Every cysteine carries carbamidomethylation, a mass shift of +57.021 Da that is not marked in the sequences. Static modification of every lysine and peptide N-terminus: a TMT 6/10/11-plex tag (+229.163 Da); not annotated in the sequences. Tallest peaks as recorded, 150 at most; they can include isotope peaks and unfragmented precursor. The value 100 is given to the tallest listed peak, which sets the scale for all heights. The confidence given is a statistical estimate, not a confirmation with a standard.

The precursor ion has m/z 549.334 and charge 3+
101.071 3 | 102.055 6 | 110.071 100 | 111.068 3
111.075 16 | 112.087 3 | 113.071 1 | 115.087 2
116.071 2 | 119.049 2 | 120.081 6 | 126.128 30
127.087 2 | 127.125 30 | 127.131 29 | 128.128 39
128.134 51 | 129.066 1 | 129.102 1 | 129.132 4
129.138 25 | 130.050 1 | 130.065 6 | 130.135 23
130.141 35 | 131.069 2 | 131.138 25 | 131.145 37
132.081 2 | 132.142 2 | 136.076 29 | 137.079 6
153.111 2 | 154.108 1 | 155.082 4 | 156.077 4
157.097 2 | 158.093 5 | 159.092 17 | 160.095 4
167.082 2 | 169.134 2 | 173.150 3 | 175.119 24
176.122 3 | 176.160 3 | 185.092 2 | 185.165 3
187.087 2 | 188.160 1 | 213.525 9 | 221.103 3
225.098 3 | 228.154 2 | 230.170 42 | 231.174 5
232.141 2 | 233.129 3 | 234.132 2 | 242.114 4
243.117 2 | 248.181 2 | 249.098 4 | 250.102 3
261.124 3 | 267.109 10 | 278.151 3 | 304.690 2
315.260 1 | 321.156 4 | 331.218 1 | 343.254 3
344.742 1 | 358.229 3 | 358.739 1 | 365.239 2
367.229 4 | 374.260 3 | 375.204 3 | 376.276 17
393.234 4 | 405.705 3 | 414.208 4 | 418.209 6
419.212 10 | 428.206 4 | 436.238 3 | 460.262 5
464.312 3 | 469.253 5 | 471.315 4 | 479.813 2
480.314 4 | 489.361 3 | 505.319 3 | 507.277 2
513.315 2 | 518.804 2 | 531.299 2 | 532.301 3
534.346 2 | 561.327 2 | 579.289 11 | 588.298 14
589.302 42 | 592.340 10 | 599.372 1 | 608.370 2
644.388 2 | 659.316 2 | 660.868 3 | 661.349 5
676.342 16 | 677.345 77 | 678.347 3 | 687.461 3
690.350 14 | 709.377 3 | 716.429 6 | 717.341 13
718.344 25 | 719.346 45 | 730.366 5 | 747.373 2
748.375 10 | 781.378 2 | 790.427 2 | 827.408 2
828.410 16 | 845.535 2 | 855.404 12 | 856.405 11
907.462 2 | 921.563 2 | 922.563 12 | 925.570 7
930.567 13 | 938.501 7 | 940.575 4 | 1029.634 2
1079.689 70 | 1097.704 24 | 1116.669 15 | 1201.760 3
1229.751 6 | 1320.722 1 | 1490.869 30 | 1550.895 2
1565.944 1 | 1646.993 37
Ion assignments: 102.055 (imm. E), 112.087 (imm. R-NH3), 126.128 (tag reporter), 127.125 (tag reporter), 127.131 (tag reporter), 128.128 (tag reporter), 128.134 (tag reporter), 129.132 (tag reporter), 129.138 (tag reporter), 130.135 (tag reporter), 130.141 (tag reporter), 131.138 (tag reporter), 131.145 (tag reporter), 132.142 (tag reporter M+1), 158.093 (y1-NH3), 175.119 (y1), 176.122 (y1 M+1), 230.170 (tag ion), 231.174 (tag ion M+1), 331.218 (a1), 358.739 (b2++), 716.429 (y6), 930.567 (b4), 1029.634 (b5), 1116.669 (b6), 1201.760 (a7), 1229.751 (b7)
Peptide: EKVDVSLIER (good, 90%)
Explained intensity: 33%; Cleavages seen: 6 of 9; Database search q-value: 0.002; Organism: Homo sapiens; Stretches of unproven order: E1-K2, V3-D4, I8-E9

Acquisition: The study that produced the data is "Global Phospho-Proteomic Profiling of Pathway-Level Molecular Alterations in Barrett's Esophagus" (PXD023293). Species sampled: Homo sapiens. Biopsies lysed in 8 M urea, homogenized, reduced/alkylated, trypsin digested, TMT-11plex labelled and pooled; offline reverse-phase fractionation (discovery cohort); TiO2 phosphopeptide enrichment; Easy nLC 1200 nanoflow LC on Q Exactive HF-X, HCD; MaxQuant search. The sample: material: esophageal biopsy; multiplexed: Barrett's esophagus, paired adjacent normal and non-Barrett's control biopsies. The protease here was trypsin. Mass spectrometer used: Q Exactive HF-X. Fragment peaks have been charge-reduced to 1+ wherever their charge could be determined.